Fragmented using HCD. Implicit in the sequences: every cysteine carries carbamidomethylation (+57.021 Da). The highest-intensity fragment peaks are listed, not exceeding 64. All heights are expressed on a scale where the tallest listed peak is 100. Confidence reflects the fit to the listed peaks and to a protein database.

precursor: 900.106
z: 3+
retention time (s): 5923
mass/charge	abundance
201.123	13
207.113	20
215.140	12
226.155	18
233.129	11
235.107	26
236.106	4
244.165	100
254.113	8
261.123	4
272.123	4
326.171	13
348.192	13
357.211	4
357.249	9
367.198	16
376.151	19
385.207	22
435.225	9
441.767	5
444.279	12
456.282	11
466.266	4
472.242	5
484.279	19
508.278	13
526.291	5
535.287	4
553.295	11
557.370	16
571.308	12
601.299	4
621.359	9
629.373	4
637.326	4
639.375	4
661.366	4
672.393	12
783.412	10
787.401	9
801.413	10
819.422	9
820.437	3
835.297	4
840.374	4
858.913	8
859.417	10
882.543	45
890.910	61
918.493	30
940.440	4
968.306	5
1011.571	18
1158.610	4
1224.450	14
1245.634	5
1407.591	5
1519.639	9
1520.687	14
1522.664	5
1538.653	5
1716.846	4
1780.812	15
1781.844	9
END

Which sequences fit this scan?
SFLSPSSLVPYDCSM(+15.99)EPIDLSIPK, probability 0.99

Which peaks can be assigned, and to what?
int. LS (201.123) | a2 (207.113) | y2-H2O (226.155) | int. PY-CO (233.129) | b2 (235.107) | y2 (244.165) | int. SPS-H2O (254.113) | int. PY (261.123) | int. SPS (272.123) | int. PID (326.171) | b3 (348.192) | y3 (357.249) | int. PYD (376.151) | int. LSPS (385.207) | b4 (435.225) | y8²⁺ (441.767) | y4 (444.279) | int. PSSLV (484.279) | int. PIDLS (526.291) | y5 (557.370) | b6-H2O (601.299) | int. PIDLSI (639.375) | y6 (672.393) | b8-H2O (801.413) | b8 (819.422) | y15-CH4SO²⁺ (858.913) | y15-CH4SO²⁺ M+1 (859.417) | y15²⁺ (890.910) | b9 (918.493) | y16²⁺ (940.440) | y9 (1011.571) | y10 (1158.610) | y11 (1245.634) | y13 (1520.687) | y15 (1780.812)

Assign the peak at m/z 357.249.
For m/z 357.249, the assignment is y3: the last 3 residues (IPK), charge 1+.